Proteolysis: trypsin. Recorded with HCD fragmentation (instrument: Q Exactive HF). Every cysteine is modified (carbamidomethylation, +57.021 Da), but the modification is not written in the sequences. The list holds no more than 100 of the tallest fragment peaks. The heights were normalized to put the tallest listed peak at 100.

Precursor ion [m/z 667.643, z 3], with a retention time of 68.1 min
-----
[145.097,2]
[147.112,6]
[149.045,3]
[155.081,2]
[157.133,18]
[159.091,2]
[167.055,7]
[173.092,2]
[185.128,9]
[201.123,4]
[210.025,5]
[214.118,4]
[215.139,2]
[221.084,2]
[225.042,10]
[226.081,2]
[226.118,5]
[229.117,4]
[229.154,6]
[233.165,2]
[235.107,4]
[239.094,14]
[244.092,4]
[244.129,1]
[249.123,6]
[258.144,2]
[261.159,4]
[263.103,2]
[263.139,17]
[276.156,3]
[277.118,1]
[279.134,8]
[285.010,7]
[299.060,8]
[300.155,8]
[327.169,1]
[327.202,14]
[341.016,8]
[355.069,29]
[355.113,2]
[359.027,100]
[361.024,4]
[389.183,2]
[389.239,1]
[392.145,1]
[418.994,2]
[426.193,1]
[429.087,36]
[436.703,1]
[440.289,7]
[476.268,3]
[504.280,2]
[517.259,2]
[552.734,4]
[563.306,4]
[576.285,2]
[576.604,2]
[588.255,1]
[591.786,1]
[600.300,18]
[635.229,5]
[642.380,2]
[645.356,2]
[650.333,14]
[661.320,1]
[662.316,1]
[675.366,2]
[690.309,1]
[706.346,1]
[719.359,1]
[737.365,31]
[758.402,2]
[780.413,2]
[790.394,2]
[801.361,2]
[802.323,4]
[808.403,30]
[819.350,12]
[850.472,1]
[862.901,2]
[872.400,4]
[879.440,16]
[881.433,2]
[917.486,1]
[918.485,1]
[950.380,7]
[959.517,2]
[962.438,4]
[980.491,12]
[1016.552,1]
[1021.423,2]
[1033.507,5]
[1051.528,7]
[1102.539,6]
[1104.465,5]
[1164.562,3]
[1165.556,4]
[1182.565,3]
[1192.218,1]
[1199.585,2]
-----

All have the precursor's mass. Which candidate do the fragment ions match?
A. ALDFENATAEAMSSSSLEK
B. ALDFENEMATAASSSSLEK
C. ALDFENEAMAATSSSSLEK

Answer: B (ALDFENEMATAASSSSLEK).

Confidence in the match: 0.99
Ions assigned:
147.11: y1
276.16: y2
389.24: y3
476.27: y4
563.31: y5
650.33: y6
737.37: y7
808.40: y8
879.44: y9
980.49: y10
1051.53: y11
1182.57: y12
591.79: y12^2+
185.13: b2
300.16: b3
690.31: b6
819.35: b7
1021.42: b9
258.14: y2-H2O
719.36: y7-H2O
790.39: y8-H2O
1033.51: y11-H2O
517.26: y11-H2O^2+
1164.56: y12-H2O
802.32: b7-NH3
1104.47: b10-H2O
157.13: a2
662.32: a6
226.12: int(ATA-H2O)
244.13: int(ATA)
392.15: int(DFE)
1165.56: y12-H2O isotope